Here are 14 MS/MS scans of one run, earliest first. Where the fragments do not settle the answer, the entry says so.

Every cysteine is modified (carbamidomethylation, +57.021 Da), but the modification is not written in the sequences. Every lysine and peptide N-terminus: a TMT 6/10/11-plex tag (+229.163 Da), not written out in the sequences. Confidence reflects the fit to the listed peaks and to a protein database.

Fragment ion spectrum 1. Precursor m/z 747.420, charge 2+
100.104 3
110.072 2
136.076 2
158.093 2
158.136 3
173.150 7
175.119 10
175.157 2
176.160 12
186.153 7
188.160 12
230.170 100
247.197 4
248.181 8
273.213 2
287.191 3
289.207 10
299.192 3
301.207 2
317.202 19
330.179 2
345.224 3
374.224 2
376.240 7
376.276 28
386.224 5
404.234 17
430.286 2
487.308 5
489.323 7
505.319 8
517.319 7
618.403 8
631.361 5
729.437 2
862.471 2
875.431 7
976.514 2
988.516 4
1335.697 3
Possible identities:
* SSINDELEK at M+1 | firm
Formula: C58[13C]8H111N13[15N]2O23
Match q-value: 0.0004
Labelled peaks: whole tag (230.170) | a1 (289.207) | b1 (317.202) | y4^2 (374.224) | a2 (376.240) | y1 (376.276) | b2-H2O (386.224) | b2 (404.234) | y2-H2O (487.308) | a3 (489.323) | y2 (505.319) | b3 (517.319) | y3 (618.403) | b4 (631.361) | y4-H2O (729.437) | y5 (862.471) | b6 (875.431) | y6 (976.514) | b7 (988.516)

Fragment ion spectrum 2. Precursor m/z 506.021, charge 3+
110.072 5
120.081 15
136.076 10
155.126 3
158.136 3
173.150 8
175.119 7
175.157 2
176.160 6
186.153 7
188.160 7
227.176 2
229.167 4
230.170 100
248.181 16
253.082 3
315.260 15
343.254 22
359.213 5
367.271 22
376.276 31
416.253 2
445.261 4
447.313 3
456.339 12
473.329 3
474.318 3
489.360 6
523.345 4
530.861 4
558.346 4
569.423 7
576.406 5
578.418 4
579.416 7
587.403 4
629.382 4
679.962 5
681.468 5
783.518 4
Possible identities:
* ILLVDKK | firm
Formula: C63[13C]12H133N12[15N]3O16
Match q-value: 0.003
Specificity: one end was not made by the enzyme
Labelled peaks: whole tag (230.170) | a1 (315.260) | b1 (343.254) | y2^2 (367.271) | y1 (376.276) | b2 (456.339) | y4^2 (474.318) | y5^2 (530.861) | b3 (569.423) | y6^2 (587.403) | b5 (783.518)

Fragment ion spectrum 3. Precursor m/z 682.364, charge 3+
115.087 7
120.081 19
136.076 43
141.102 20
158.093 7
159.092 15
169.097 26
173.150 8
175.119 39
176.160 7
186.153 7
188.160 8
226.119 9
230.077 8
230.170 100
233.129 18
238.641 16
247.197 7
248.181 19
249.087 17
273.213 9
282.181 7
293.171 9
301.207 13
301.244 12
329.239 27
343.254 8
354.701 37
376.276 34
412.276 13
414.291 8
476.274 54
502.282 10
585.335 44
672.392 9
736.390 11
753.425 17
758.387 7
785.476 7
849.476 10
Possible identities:
* VM[Oxidation]PYLVNDNPAPAIER at M+1 | fair
Labelled peaks: immonium Y (136.076) | y1-NH3 (158.093) | y1 (175.119) | whole tag (230.170) | internal PAI (282.181) | y5^2 (293.171) | a1 (301.244) | b1 (329.239) | b2-CH4SO (412.276) | b2 (476.274) | y5 (585.335) | b4-CH4SO (672.392) | b4 (736.390) | y7 (753.425) | b5-CH4SO (785.476) | b5 (849.476)

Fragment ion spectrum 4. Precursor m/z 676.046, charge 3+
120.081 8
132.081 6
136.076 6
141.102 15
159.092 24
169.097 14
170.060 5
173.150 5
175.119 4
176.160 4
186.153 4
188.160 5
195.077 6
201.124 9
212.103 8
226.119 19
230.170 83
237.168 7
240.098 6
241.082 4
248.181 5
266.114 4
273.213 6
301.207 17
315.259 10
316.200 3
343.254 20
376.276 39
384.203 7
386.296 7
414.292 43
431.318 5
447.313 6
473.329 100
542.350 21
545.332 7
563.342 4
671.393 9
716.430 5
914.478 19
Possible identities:
* ALQEQDINPAGWPK at M+1 | firm
Formula: C86[13C]8H147N21[15N]2O26
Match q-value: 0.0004
Labelled peaks: internal PA-CO (141.102) | immonium W (159.092) | internal PA (169.097) | internal NP (212.103) | internal PAG (226.119) | whole tag (230.170) | y2^2 (237.168) | a1 (273.213) | b1 (301.207) | y1 (376.276) | a2 (386.296) | b2 (414.292) | y2 (473.329) | b3 (542.350) | b4 (671.393) | y4 (716.430) | b6 (914.478)

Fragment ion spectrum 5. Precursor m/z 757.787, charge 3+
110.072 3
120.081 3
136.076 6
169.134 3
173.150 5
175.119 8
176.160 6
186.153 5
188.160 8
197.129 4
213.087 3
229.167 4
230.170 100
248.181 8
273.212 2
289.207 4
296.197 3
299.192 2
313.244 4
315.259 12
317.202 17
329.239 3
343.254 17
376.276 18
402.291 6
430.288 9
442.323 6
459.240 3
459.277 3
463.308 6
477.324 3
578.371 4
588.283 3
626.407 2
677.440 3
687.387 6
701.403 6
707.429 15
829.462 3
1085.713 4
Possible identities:
* IVGSDQYLTKPFSK at M+1 | firm
Formula: C97[13C]12H175N20[15N]3O28
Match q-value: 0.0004
Labelled peaks: immonium F (120.081) | immonium Y (136.076) | whole tag (230.170) | a1 (315.259) | b1 (343.254) | y1 (376.276) | b2 (442.323) | y2 (463.308) | b5 (701.403) | y4 (707.429) | b6 (829.462)

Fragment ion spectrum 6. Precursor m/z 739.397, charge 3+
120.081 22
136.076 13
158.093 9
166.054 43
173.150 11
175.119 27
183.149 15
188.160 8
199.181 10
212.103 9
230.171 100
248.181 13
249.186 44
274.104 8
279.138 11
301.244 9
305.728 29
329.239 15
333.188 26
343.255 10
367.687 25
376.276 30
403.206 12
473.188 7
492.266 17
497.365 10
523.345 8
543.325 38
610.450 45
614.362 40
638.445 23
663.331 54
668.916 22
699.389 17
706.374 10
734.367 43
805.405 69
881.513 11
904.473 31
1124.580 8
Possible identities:
* FDGNAAVLLNNQDAPIGTR at M+1 | firm
Formula: C93[13C]4H156N27[15N]O31
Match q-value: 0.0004
Labelled peaks: immonium F (120.081) | y1-NH3 (158.093) | y1 (175.119) | whole tag (230.171) | y3 (333.188) | b2 (492.266) | y5 (543.325) | y6 (614.362) | b4 (663.331) | a5 (706.374) | b5 (734.367) | b6 (805.405) | b7 (904.473)

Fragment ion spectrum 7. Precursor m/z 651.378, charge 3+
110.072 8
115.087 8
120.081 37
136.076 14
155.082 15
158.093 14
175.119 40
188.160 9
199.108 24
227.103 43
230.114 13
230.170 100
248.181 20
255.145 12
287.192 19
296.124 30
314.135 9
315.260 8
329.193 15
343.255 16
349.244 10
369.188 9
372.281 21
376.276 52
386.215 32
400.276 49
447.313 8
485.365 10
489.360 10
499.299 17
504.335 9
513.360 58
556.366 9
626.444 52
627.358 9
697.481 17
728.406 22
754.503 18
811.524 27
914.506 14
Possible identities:
* GIILAGGPESVTQLGGPR at M+1 | firm
Formula: C83[13C]4H148N23[15N]O26
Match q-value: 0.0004
Labelled peaks: internal GP (155.082) | y1-NH3 (158.093) | y1 (175.119) | internal PE-CO (199.108) | internal PE (227.103) | internal TQ (230.114) | whole tag (230.170) | y2-NH3 (255.145) | b1 (287.192) | internal PES-H2O (296.124) | internal PES (314.135) | y3 (329.193) | y4-NH3 (369.188) | a2 (372.281) | y4 (386.215) | b2 (400.276) | a3 (485.365) | y5 (499.299) | b3 (513.360) | b4 (626.444) | y6 (627.358) | b5 (697.481) | y7 (728.406) | b6 (754.503) | b7 (811.524) | y9 (914.506)

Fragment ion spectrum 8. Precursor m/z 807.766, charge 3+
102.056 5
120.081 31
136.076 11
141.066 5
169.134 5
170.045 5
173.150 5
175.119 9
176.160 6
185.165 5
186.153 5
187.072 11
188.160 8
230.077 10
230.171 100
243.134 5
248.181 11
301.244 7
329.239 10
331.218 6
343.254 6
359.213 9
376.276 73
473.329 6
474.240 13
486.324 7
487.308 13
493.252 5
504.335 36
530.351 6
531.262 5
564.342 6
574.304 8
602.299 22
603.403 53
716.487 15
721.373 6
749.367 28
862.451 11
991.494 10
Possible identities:
* EDGAFIEAGENDNLIVQK at M+1 | firm
Formula: C100[13C]8H172N24[15N]2O36
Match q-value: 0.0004
Labelled peaks: immonium E (102.056) | immonium F (120.081) | internal GE (187.072) | internal ND (230.077) | whole tag (230.171) | internal IE (243.134) | a1 (331.218) | b1 (359.213) | y1 (376.276) | b2 (474.240) | y2-H2O (486.324) | y2-NH3 (487.308) | y2 (504.335) | b3 (531.262) | a4 (574.304) | b4 (602.299) | y3 (603.403) | y4 (716.487) | a5 (721.373) | b5 (749.367) | b6 (862.451) | b7 (991.494)

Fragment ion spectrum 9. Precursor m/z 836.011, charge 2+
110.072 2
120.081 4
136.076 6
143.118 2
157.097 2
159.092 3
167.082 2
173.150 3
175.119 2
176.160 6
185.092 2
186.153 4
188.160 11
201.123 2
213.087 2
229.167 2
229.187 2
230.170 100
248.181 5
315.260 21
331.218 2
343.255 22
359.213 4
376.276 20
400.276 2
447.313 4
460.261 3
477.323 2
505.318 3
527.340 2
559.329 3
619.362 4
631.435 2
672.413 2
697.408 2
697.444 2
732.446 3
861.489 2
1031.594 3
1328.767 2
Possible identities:
* LP[Oxidation]ALGIELNEK | fair
Labelled peaks: whole tag (230.170) | a1 (315.260) | b1 (343.255) | y1 (376.276) | y2 (505.318) | b3 (527.340) | y3 (619.362) | b5 (697.444) | y4 (732.446) | y5 (861.489) | y7 (1031.594) | y10 (1328.767)

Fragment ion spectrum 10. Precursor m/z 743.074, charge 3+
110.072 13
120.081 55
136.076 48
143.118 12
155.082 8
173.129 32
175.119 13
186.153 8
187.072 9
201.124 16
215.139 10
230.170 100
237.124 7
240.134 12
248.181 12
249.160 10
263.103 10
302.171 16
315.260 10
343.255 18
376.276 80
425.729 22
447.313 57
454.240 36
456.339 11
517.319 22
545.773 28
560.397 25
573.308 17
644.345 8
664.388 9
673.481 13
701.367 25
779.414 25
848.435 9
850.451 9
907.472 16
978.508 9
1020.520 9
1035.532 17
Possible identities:
* DIDAGFGNAEATYLLAK | firm
Formula: C95[13C]8H161N21[15N]2O31
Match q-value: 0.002
Specificity: one end was not made by the enzyme
Labelled peaks: immonium F (120.081) | immonium Y (136.076) | whole tag (230.170) | y1 (376.276) | y2 (447.313) | y3 (560.397) | b3 (573.308) | b4 (644.345) | y4 (673.481) | b5 (701.367) | b6 (848.435)

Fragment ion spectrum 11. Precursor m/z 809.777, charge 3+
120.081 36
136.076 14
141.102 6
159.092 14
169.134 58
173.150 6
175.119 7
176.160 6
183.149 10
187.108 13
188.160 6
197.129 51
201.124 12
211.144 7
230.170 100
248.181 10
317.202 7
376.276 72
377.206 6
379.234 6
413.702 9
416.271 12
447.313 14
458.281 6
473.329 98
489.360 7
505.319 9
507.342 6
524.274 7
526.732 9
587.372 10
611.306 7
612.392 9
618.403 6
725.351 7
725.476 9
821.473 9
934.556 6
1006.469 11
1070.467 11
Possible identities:
* M[Oxidation]FSNTEDLLPVISFNPK at M+1 | firm
Formula: C105[13C]8H178N22[15N]2O32S
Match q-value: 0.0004
Labelled peaks: immonium F (120.081) | whole tag (230.170) | y1 (376.276) | b1 (377.206) | y2 (473.329) | b2 (524.274) | y3 (587.372) | b3 (611.306) | b4 (725.351) | y5 (821.473) | y6 (934.556) | b7-CH4SO (1006.469) | b7 (1070.467)

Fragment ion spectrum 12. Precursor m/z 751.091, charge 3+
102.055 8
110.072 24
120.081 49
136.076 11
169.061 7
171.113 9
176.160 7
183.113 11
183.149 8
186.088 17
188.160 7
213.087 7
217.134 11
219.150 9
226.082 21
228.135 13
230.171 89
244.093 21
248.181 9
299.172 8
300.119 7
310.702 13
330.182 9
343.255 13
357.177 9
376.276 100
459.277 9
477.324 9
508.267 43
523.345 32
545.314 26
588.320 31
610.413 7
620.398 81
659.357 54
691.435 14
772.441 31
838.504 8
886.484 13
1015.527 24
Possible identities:
* TQEALNELGQVFAPFK at M+1 | firm
Formula: C98[13C]8H166N22[15N]2O29
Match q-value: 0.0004
Labelled peaks: immonium E (102.055) | immonium F (120.081) | internal LG (171.113) | internal GQ (186.088) | internal NE-H2O (226.082) | internal LN (228.135) | whole tag (230.171) | internal NE (244.093) | internal ALN (299.172) | y3^2 (310.702) | internal LNE (357.177) | y1 (376.276) | b2 (459.277) | y2 (523.345) | b3 (588.320) | y3 (620.398) | b4 (659.357) | y4 (691.435) | b5 (772.441) | y5 (838.504) | b6 (886.484) | b7 (1015.527)

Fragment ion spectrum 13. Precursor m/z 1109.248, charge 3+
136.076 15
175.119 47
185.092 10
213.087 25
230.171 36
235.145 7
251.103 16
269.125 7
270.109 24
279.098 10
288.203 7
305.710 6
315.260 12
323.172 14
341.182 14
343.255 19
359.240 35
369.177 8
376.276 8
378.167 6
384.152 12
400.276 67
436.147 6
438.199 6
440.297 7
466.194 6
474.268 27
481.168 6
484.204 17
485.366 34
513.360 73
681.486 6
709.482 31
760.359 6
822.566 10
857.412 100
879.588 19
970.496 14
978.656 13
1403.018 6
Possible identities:
* LGIPVIGVVDTNSDPDGVDYVIPGNDDAIR at M+1 | good
Formula: C143[13C]4H235N36[15N]O50
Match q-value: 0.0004
Labelled peaks: immonium Y (136.076) | y1 (175.119) | internal DP-CO (185.092) | internal DP (213.087) | whole tag (230.171) | internal DY-CO (251.103) | internal PGN (269.125) | internal PDG (270.109) | internal DY (279.098) | y2 (288.203) | a1 (315.260) | b1 (343.255) | y3 (359.240) | internal PDGV (369.177) | internal VDY (378.167) | internal PGND (384.152) | b2 (400.276) | y4 (474.268) | internal PDGVD (484.204) | a3 (485.366) | b3 (513.360) | a5 (681.486) | b5 (709.482) | y7 (760.359) | b6 (822.566) | y8 (857.412) | b7 (879.588) | y9 (970.496) | b8 (978.656)

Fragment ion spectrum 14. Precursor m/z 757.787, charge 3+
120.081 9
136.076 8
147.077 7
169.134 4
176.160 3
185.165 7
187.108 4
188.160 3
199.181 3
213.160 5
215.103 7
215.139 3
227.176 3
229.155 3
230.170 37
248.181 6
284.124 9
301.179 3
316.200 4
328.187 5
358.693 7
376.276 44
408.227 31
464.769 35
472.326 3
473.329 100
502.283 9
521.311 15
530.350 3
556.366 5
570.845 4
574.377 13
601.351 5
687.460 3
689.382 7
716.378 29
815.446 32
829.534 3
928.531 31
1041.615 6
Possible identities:
* SNAVDVIIVDSVAALTPK at M+1 | firm
Formula: C96[13C]8H178N22[15N]2O31
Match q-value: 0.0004
Labelled peaks: internal VI-CO (185.165) | internal SV (187.108) | internal II-CO (199.181) | internal VI (213.160) | internal VD (215.103) | internal LT (215.139) | internal II (227.176) | whole tag (230.170) | internal DVI (328.187) | y1 (376.276) | y2 (473.329) | b3 (502.283) | y3-H2O (556.366) | y3 (574.377) | b4 (601.351) | y4 (687.460) | b5 (716.378) | b6 (815.446) | y6 (829.534) | b7 (928.531) | b8 (1041.615)

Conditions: Digested with trypsin. Instrument = Q Exactive HF; fragmentation = HCD.